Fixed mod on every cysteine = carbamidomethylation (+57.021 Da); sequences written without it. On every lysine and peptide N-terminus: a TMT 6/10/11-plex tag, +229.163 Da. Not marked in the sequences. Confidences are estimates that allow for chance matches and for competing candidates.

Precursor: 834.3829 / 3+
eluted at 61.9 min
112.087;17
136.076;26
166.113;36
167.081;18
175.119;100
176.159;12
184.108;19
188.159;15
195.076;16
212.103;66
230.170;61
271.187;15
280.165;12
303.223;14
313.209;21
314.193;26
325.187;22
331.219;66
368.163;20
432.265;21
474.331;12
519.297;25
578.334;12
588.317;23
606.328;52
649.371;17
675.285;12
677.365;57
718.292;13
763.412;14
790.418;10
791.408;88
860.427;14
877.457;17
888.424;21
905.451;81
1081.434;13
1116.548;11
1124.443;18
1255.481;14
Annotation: 175.119 = y1; 791.408 = b6; 905.451 = b7; 212.103 = int NP; 331.219 = b1; 230.170 = tag ion; 677.365 = b5; 606.328 = b4; 166.113 = y2^2; 136.076 = imm(Y); 314.193 = y2-NH3; 519.297 = b3; 588.317 = b4-H2O; 325.187 = int PNL; 313.209 = y2-H2O; 888.424 = b7-NH3; 432.265 = b2; 368.163 = y5^2; 184.108 = int NP-CO; 1124.443 = y8-NH3; 112.087 = imm(R-NH3); 649.371 = a5; 877.457 = a7; 303.223 = a1; 1255.481 = y9-NH3; 763.412 = a6; 718.292 = y5-NH3; 578.334 = a4; 1116.548 = b9
Match: TTSSANNPNLMYQDECDRR
Probability: 0.99
Alternatives: nothing close
PTMs: only the fixed ones
Chemical formula: C97[13C]4H162N31[15N]O38S2
Share of listed intensity explained: 87%
Bond coverage: 11 of 18
Organism: Homo sapiens
Measured neutral mass: 2500.127 Da

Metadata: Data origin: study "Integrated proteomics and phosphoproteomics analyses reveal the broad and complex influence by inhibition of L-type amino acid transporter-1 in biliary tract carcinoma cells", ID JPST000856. Sample species: Homo sapiens. Recorded for this sample: strain: KKU-100; material: biliary tract cancer cells; extract: whole proteome. Cleavage enzyme: trypsin. Recorded on Q Exactive.